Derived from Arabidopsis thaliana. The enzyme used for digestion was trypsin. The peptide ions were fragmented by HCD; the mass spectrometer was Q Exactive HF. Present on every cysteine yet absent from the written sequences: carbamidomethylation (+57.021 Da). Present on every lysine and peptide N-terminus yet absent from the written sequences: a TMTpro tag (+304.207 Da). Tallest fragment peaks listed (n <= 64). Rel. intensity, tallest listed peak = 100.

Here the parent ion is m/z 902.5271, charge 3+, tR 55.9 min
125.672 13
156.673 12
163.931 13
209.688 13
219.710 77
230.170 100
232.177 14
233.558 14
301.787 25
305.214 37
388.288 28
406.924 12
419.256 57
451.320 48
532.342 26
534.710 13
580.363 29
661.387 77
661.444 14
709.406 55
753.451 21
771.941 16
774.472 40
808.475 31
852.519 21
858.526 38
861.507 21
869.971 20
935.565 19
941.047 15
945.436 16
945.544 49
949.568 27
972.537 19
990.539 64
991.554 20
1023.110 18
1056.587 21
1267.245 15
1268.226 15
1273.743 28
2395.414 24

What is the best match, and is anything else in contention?
NLELSEPIKQHVEEK (firm, 99%)

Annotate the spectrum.
305.214: whole tag; 419.256: b1; 451.320: y1; 532.342: b2; 580.363: y2; 661.387: b3; 709.406: y3; 753.451: y7²⁺; 774.472: b4; 808.475: y4; 858.526: y9²⁺; 861.507: b5; 941.047: b11-NH3²⁺; 945.544: y5; 949.568: b11²⁺; 972.537: b6-H2O; 990.539: b6; 1023.110: y12²⁺